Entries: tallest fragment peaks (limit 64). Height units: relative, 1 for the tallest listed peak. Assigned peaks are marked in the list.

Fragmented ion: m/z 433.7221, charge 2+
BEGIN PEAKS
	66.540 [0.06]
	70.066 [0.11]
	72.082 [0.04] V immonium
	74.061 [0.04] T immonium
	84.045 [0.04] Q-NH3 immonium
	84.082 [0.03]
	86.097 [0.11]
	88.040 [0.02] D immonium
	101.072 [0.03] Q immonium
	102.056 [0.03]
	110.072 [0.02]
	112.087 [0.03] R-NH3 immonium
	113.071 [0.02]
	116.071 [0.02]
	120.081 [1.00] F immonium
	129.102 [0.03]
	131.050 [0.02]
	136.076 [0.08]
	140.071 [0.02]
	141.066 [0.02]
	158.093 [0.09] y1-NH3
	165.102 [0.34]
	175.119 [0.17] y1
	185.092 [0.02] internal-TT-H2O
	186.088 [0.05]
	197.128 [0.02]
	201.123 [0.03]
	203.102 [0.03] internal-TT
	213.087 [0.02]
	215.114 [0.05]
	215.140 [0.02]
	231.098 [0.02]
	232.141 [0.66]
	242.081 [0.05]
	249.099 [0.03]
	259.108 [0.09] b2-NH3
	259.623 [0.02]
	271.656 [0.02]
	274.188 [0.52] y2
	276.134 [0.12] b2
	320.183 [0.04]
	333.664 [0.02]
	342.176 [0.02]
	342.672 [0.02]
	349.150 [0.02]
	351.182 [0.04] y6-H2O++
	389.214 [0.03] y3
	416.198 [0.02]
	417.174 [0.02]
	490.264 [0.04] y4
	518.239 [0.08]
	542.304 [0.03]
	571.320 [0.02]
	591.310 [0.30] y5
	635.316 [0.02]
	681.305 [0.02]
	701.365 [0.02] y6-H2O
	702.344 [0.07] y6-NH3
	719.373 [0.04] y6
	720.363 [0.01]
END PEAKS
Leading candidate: FQTTDVR [secure]
Formula: C37H59N11O13 | Monoisotopic mass: 865.4294 Da | Precursor mass error: +0.3 ppm | Matched intensity: 56% | Backbone bonds with an ion: 6 of 6 | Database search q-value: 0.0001 | From protein: DNA gyrase subunit A (gyrA, A1B8T7) | Species: Paracoccus denitrificans | Residues the ladder does not order: none

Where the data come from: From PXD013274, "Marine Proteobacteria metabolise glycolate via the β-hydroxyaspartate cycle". The origin of the sample is Paracoccus denitrificans PD1222. Sample details: strain: PD1222; material: cells; time: mid-exponential phase; extract: SDS lysate, tryptic peptides (SP3). Proteins were digested with trypsin. MS instrument: Q Exactive.